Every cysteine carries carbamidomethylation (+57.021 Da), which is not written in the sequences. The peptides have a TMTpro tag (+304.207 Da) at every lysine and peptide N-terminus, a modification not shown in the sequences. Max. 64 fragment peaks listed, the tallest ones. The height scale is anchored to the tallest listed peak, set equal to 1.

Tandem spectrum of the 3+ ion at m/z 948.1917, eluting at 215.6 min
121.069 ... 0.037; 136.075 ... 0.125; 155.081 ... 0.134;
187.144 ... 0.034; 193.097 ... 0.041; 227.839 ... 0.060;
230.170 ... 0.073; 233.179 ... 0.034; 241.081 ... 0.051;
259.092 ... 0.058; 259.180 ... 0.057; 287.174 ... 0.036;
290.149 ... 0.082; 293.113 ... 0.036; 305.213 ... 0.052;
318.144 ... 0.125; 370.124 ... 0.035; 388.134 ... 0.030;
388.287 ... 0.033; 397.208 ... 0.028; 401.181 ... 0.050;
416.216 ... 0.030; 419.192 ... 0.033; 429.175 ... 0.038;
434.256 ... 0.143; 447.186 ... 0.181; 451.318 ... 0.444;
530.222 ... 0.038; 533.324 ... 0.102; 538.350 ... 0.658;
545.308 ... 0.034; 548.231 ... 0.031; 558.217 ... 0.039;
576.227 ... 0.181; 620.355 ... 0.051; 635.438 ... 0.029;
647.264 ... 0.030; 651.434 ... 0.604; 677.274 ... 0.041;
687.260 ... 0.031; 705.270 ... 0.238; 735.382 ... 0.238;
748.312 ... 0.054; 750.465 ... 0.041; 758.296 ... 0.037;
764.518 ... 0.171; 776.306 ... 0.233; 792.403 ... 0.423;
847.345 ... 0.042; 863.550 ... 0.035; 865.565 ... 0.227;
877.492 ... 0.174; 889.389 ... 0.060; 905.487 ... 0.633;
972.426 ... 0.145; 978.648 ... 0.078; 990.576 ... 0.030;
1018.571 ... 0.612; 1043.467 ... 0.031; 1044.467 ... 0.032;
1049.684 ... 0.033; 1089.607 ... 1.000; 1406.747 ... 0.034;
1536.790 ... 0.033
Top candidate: EVSDGIIAPGYEEEALTILSK [secure]
Chemical formula: C115[13C]14H210N24[15N]4O42
Monoisotopic mass: 2841.5509 Da
Mass error: +0.9 ppm
Intensity explained: 80%
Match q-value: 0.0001
Protein match: Bifunctional purine biosynthesis protein ATIC (ATIC, P31939)
Protein positions: 336-356
Observed mass: 2841.553 Da
Stretches of unproven order: P9-Y11
Peak identities:
| m/z | ion |
|---|---|
| 451.318 | y1+ |
| 538.350 | y2+ |
| 651.434 | y3+ |
| 764.518 | y4+ |
| 865.565 | y5+ |
| 978.648 | y6+ |
| 1049.684 | y7+ |
| 434.256 | b1+ |
| 533.324 | b2+ |
| 620.355 | b3+ |
| 735.382 | b4+ |
| 792.403 | b5+ |
| 905.487 | b6+ |
| 1018.571 | b7+ |
| 1089.607 | b8+ |
| 1406.747 | b11+ |
| 877.492 | a6+ |
| 990.576 | a7+ |
| 155.081 | int. PG |
| 241.081 | int. EE-H2O |
| 259.092 | int. EE |
| 293.113 | int. YE |
| 318.144 | int. PGY |
| 370.124 | int. EEE-H2O |
| 388.134 | int. EEE |
| 447.186 | int. PGYE |
| 576.227 | int. PGYEE |
| 705.270 | int. PGYEEE |
| 136.075 | immonium Y |
| 305.213 | intact tag |

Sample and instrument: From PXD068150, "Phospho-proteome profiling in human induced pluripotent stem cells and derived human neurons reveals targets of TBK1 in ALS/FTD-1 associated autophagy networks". Sample origin: Homo sapiens. The sample: method: TMTpro 18-plex, Orbitrap HCD MS2. Enzymatic digestion was performed using trypsin. Acquired with HCD fragmentation.